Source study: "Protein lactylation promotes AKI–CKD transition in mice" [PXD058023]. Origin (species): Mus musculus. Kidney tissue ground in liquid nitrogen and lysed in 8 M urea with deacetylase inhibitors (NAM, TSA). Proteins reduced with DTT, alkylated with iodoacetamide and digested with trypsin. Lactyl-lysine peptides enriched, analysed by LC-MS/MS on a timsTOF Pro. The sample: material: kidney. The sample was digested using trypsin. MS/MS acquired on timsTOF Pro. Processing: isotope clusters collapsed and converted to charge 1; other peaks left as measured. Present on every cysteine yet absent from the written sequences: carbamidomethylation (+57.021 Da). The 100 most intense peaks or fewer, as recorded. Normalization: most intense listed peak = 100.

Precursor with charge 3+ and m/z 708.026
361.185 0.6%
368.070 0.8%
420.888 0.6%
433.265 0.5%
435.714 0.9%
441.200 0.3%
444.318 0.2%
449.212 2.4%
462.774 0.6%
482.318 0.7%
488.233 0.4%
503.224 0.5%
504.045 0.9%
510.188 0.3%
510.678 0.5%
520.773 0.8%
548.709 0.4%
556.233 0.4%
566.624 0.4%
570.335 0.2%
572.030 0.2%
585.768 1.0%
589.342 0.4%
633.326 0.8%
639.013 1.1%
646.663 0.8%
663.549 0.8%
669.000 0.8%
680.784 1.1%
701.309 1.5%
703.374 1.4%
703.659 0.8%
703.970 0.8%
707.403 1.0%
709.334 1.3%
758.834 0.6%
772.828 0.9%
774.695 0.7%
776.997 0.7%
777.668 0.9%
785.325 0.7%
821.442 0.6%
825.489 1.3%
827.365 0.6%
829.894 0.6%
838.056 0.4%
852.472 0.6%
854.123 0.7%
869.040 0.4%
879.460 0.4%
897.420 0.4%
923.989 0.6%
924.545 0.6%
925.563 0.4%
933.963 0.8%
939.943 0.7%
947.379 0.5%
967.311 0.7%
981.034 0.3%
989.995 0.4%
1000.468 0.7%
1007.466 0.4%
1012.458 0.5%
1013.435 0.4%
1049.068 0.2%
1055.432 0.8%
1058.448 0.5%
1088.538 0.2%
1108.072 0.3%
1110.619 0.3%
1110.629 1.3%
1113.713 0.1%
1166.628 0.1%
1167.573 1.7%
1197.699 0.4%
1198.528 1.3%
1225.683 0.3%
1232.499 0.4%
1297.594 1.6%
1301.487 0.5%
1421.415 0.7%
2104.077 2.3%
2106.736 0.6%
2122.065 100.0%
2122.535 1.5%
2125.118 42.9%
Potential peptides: {"KEEEHMIDWVEK(hib)HVVK": "35%"}
Peak identities: 482.318: y4, 825.489: y6, 924.545: y7, 462.774: y7^2+, 1110.629: y8, 897.420: b7, 449.212: b7^2+, 1012.458: b8, 1198.528: b9, 1297.594: b10, 2122.065: prec